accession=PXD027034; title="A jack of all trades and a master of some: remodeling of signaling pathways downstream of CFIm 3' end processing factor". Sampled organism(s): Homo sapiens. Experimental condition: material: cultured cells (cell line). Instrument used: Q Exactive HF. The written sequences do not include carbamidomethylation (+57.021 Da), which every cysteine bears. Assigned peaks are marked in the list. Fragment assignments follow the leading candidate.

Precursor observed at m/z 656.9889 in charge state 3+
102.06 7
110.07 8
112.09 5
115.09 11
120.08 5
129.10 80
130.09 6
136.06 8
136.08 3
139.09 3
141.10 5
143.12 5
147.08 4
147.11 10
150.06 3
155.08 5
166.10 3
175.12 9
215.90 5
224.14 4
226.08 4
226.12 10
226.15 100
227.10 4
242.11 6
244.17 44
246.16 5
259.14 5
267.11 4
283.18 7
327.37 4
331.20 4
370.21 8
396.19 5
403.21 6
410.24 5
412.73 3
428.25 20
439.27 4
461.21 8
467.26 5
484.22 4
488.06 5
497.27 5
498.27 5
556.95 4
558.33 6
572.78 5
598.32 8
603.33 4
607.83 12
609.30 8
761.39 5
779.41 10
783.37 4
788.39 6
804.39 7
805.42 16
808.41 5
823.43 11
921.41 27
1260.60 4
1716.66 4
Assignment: no reliable match
Precursor neutral mass: 1967.945 Da